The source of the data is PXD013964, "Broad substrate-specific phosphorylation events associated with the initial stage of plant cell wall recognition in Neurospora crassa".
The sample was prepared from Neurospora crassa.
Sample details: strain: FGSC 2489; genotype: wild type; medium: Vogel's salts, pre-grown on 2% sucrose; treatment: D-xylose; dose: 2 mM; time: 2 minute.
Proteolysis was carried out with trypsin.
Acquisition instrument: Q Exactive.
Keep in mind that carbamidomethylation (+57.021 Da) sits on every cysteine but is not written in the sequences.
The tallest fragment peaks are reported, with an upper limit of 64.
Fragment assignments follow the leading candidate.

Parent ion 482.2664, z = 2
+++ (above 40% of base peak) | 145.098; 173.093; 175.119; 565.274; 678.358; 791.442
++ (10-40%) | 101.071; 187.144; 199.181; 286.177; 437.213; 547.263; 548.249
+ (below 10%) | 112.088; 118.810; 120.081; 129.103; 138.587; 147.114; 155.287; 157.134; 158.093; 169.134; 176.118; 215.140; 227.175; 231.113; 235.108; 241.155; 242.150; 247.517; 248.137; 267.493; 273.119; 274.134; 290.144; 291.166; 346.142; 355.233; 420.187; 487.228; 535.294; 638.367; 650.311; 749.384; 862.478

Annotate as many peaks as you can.
175.119 y1 | 290.144 y2 | 437.213 y3 | 565.274 y4 | 678.358 y5 | 791.442 y6 | 862.478 y7 | 173.093 b2 | 286.177 b3 | 158.093 y1-NH3 | 273.119 y2-NH3 | 420.187 y3-NH3 | 547.263 y4-H2O | 548.249 y4-NH3 | 274.134 y4-H2O(2+) | 145.098 a2 | 199.181 internal LI-CO | 227.175 internal LI | 242.150 internal IQ | 355.233 internal LIQ | 101.071 Imm-Q | 112.088 Imm-R-NH3 | 120.081 Imm-F

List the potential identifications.
TALIQFDR [very high, 99%]

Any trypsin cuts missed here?
It has none.